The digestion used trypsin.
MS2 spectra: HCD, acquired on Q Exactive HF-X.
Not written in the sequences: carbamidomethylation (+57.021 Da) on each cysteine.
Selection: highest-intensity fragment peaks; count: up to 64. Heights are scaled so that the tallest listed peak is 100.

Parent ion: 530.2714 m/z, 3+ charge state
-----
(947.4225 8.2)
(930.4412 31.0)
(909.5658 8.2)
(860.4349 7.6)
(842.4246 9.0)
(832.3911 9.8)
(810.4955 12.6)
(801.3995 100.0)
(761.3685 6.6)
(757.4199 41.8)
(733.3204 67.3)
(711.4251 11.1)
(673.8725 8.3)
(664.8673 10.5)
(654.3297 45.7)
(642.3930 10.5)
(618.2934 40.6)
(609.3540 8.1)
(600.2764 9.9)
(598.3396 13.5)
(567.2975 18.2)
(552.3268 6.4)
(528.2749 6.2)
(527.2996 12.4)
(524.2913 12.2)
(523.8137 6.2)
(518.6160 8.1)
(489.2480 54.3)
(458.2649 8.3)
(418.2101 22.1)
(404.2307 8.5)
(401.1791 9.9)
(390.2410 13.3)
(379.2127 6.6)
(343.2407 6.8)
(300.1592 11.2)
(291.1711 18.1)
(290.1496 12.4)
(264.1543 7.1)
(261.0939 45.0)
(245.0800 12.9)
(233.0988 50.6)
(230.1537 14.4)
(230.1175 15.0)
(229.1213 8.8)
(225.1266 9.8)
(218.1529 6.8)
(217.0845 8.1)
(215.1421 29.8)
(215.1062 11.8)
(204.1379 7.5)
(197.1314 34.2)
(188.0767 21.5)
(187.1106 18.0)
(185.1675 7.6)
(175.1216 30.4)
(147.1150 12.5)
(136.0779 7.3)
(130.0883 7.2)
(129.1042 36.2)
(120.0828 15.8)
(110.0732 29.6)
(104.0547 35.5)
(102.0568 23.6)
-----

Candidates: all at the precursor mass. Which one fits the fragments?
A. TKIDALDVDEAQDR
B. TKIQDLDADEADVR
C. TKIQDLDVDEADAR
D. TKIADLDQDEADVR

TKIDALDVDEAQDR (A).

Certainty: 0.99
Assigned peaks: 102.0568 imm E, 175.1216 y_1, 230.1537 b_2, 290.1496 y_2, 300.1592 int(IDA), 343.2407 b_3, 379.2127 b_7++, 401.1791 y_3-NH3, 418.2101 y_3, 458.2649 b_4, 489.2480 y_4, 600.2764 y_5-H2O, 618.2934 y_5, 642.3930 b_6, 733.3204 y_6, 757.4199 b_7, 832.3911 y_7, 947.4225 y_8
Likely also present: MEFSYQTR (2+), giving 261.0939 b_2, 404.2307 y_3, 567.2975 y_4, 654.3297 y_5, 801.3995 y_6, 930.4412 y_7